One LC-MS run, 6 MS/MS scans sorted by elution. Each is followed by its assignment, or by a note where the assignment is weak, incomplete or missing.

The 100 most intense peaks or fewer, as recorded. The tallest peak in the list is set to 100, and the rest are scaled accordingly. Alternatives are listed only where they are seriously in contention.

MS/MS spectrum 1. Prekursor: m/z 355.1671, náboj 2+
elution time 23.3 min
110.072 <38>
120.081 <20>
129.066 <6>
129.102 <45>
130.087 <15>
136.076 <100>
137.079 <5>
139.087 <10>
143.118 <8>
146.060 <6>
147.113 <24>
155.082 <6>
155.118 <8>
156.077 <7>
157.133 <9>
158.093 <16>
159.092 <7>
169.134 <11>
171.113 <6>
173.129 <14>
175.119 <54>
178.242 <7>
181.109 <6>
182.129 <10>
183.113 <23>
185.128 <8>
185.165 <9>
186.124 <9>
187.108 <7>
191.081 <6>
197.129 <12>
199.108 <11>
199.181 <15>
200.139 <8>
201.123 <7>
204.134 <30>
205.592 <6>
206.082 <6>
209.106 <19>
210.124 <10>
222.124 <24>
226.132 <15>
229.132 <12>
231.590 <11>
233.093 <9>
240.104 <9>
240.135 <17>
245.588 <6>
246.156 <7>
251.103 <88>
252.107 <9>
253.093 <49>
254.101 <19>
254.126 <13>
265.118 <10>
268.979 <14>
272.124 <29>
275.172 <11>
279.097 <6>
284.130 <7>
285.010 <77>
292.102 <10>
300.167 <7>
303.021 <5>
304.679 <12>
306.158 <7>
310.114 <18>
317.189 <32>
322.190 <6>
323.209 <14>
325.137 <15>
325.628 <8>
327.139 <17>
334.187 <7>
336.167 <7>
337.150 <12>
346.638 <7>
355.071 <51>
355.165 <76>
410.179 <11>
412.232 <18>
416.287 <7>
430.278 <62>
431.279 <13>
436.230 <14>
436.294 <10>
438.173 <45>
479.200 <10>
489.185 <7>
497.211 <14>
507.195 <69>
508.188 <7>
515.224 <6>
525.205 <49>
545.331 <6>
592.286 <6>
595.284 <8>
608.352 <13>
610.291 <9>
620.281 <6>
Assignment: no peptide assigned
Precursor neutral mass: 708.320 Da

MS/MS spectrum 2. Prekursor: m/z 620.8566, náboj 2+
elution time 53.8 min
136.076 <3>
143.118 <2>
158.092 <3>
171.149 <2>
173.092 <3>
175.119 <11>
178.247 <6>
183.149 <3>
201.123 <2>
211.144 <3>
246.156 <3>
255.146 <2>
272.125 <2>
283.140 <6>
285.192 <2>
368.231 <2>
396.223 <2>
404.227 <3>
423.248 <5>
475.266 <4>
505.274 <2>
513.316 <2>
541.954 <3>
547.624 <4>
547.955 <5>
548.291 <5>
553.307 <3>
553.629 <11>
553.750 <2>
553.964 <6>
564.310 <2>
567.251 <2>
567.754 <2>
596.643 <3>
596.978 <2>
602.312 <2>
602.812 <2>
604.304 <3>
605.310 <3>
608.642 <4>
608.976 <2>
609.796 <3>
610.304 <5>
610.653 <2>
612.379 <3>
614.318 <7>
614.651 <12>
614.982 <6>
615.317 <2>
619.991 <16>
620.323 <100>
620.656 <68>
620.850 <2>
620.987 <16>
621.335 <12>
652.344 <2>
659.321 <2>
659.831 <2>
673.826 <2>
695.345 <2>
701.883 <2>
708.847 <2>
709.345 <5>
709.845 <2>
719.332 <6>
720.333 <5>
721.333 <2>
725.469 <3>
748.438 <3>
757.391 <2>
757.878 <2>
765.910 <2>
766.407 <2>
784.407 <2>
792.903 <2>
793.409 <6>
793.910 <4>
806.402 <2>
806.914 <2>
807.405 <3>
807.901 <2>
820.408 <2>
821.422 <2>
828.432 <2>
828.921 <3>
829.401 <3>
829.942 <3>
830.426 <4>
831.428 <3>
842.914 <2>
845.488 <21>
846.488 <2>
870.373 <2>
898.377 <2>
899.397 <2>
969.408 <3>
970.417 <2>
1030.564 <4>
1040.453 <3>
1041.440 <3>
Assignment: LPGQPPLTVYR - 70%
Precursor neutral mass: 1239.699 Da
Ions assigned:
immonium Y: 136.076
y_1-NH3: 158.092
y_1: 175.119
a_2: 183.149
b_2: 211.144
PGQ internal: 283.140
a_4: 368.231
b_4: 396.223
y_7^2+: 423.248
b_5-H2O: 475.266
y_10^2+: 564.310
y_6: 748.438
y_7: 845.488
y_7 isotope: 846.488
y_9: 1030.564

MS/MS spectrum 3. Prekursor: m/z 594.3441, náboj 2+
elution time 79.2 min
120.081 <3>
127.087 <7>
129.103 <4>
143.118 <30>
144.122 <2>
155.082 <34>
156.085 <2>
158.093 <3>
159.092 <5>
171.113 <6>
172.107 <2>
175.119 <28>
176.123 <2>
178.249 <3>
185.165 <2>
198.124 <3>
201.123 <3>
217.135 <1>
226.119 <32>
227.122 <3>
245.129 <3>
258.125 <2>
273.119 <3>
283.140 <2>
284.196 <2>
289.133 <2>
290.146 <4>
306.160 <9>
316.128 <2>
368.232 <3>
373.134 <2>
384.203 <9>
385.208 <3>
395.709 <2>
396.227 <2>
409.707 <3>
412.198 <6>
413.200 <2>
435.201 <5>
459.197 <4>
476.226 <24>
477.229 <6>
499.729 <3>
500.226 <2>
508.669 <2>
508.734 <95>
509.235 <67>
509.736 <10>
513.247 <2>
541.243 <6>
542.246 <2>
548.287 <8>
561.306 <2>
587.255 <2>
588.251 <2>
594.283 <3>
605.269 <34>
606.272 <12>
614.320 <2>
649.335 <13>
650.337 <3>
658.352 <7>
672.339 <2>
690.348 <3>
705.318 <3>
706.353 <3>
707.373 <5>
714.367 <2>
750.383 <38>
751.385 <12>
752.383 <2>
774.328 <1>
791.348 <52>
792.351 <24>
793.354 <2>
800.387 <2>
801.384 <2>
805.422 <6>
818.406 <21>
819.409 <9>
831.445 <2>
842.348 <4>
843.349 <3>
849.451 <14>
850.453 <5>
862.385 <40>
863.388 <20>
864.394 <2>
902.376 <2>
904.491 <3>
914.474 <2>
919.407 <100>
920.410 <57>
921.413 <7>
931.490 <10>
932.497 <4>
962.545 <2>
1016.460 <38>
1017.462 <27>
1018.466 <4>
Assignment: LGLVFPVATDR - 80%
Precursor neutral mass: 1186.674 Da
Ions assigned:
immonium F: 120.081
a_2: 143.118
a_2 isotope: 144.122
y_1-NH3: 158.093
b_2: 171.113
y_1: 175.119
y_1 isotope: 176.123
y_2-NH3: 273.119
b_3: 284.196
y_2: 290.146
y_6: 658.352
y_7: 805.422
y_8: 904.491
Another precursor seems to contribute: LGFKDEQIVTTLEMR (3+), giving y_2 306.160, y_3 435.201, y_4 548.287, b_5 561.306, y_5 649.335, b_6 690.348, y_6 750.383, b_7 818.406, y_7 849.451, b_8 931.490

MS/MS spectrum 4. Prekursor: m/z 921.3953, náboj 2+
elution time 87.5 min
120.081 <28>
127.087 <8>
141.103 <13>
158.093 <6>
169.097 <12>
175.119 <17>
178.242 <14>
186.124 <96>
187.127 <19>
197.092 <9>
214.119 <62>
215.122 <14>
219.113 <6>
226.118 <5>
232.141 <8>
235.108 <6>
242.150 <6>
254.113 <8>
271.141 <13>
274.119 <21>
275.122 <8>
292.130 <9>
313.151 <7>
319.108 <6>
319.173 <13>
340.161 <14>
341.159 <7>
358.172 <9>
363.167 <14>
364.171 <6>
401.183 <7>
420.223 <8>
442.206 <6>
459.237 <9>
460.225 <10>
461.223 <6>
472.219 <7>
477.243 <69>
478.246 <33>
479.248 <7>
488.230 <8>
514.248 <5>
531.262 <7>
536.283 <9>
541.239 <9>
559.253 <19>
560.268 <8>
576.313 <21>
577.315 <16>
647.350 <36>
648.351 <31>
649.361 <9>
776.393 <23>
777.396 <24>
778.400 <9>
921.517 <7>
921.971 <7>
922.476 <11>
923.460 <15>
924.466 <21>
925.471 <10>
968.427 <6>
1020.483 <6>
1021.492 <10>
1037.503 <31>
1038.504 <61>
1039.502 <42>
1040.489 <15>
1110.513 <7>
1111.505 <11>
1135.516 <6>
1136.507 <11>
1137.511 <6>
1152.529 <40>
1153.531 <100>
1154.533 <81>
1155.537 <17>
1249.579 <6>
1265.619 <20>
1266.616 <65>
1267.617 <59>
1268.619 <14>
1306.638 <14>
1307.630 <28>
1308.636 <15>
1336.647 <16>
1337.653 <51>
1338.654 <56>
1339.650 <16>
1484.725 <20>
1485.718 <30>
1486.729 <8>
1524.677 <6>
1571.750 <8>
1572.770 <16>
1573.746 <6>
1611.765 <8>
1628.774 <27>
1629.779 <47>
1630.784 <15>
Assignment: C(+57.02)SAGC(+57.02)PVAAWMDYTPR - 85%
Modified residues: carbamidomethylation on C1 and carbamidomethylation on C5
Precursor error: +3.6 ppm
Precursor neutral mass: 1840.776 Da
Ions assigned:
y_1-NH3: 158.093
y_1: 175.119
b_3: 319.108
y_4: 536.283
y_7: 968.427
y_9: 1110.513
y_11: 1306.638
Another precursor seems to contribute: NVGSFAIDNFEAVGTSGR (2+), giving b_2 214.119, y_2 232.141, b_3 271.141, y_3 319.173, b_4 358.172, y_4 420.223, y_5 477.243, y_6 576.313, y_7 647.350, y_8 776.393, y_9 923.460, y_10 1037.503, y_11 1152.529, y_12 1265.619, y_13 1336.647

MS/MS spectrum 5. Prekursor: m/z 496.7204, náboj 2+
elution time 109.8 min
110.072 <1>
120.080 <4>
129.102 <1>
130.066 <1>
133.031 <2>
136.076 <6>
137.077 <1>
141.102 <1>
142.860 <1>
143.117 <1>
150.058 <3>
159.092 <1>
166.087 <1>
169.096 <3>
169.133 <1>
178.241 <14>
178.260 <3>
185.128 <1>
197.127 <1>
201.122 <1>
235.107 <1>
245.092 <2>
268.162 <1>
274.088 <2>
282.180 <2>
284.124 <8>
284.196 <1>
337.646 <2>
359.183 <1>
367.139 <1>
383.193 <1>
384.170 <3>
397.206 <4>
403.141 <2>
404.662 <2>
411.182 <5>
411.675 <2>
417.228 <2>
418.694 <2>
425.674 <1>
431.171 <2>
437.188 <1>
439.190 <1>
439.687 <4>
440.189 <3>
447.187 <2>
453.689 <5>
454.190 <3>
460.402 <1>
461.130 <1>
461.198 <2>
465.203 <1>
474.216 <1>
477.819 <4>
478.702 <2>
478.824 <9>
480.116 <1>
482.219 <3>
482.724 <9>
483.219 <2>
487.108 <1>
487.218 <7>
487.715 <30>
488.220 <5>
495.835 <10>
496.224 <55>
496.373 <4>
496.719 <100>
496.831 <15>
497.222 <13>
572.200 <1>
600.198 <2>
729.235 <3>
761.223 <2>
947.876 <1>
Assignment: no confident match
Precursor neutral mass: 991.426 Da

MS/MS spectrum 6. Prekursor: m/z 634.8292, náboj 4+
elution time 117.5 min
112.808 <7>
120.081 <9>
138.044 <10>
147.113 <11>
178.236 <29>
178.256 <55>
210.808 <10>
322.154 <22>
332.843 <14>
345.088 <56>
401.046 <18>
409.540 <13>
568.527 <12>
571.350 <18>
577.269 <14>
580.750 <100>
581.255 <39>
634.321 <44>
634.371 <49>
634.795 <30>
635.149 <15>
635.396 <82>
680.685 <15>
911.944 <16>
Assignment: not identified
Precursor neutral mass: 2535.288 Da

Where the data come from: Origin (species): Moorella thermoacetica ATCC 39073. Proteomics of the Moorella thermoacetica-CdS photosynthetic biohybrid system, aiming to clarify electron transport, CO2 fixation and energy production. Proteins extracted with 1% SDS and 8 M urea, sonicated, trypsin digested, C18 spin column cleanup; EASY-nano-LC 1200 coupled to Orbitrap Fusion Lumos, DDA, label-free. The sample: strain: ATCC 39073. Enzymatic digestion was performed using trypsin. Note that the data were acquired on Orbitrap Fusion Lumos with HCD fragmentation.